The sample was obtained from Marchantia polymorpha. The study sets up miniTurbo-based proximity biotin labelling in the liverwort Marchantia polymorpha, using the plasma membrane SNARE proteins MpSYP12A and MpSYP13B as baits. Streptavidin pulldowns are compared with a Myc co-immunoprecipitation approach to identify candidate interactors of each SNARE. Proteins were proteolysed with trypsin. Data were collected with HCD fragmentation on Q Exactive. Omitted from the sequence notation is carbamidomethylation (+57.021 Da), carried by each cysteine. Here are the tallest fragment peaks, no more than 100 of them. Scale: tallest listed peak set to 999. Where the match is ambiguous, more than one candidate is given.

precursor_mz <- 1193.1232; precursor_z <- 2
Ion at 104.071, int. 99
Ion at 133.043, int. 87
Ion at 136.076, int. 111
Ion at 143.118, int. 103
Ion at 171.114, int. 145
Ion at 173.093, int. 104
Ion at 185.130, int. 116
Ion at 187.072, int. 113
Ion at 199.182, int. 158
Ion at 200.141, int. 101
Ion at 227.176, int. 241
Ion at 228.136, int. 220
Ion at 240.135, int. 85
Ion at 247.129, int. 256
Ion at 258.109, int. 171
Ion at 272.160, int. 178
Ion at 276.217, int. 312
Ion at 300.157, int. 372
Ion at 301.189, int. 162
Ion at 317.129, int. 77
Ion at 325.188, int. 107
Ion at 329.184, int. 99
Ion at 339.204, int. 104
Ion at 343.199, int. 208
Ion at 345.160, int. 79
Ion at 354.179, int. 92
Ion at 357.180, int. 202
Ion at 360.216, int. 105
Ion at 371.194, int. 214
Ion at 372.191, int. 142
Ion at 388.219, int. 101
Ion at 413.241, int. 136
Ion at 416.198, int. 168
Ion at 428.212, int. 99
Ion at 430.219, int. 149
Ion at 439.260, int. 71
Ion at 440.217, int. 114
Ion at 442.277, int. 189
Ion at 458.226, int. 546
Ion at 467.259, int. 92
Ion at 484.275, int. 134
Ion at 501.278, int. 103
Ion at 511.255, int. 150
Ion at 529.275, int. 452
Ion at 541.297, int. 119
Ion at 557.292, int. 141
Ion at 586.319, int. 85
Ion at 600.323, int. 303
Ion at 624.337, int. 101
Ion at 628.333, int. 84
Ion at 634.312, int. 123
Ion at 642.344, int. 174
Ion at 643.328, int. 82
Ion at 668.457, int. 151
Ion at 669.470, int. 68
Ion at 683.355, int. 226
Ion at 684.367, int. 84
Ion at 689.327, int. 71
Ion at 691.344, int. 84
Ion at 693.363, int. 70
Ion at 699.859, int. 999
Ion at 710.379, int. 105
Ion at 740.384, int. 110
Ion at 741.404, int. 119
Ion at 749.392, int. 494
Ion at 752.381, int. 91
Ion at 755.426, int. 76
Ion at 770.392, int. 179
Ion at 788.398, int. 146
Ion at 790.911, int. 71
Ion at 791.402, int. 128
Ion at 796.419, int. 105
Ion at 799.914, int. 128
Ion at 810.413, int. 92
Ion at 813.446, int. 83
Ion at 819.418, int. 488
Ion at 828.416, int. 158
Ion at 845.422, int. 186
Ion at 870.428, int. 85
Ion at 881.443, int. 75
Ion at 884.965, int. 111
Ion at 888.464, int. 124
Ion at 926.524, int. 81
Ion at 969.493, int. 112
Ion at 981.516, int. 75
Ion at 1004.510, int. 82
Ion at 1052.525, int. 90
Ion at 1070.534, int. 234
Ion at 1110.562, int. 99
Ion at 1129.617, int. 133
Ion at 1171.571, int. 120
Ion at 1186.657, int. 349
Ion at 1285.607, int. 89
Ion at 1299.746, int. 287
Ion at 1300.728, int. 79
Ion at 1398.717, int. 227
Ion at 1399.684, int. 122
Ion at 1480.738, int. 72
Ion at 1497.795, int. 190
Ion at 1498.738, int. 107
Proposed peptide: VGVCIATSGPGATNLVTGLADALLD
Certainty: very high
Modified residues: only the fixed ones
Theoretical neutral mass: 2384.2257 Da
Intensity explained: 32%
Bonds covered: 12 of 24
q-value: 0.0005
Precursor neutral mass: 2384.232 Da
Peptide ends: one end was not made by the enzyme
Order taken from the database: V1-C4, T7-S8, P10-A12, T17-A22, L24-D25
Annotated peaks: 247.13 is y2 | 360.22 is y3 | 888.46 is y9 | 416.20 is b4 | 529.28 is b5 | 600.32 is b6 | 788.40 is b8 | 845.42 is b9 | 1070.53 is b12 | 1171.57 is b13 | 1285.61 is b14 | 1398.72 is b15 | 1497.80 is b16 | 413.24 is y4-18 | 683.36 is b7-18 | 770.39 is b8-18 | 1052.53 is b12-18 | 1480.74 is b16-17 | 258.11 is internal-ADA | 272.16 is internal-TGL | 300.16 is internal-LAD | 317.13 is internal-GVC | 329.18 is internal-TNL | 343.20 is internal-TGLA | 345.16 is internal-CIA | 357.18 is internal-GLAD | 371.19 is internal-LADA | 133.04 is Imm-C(cam)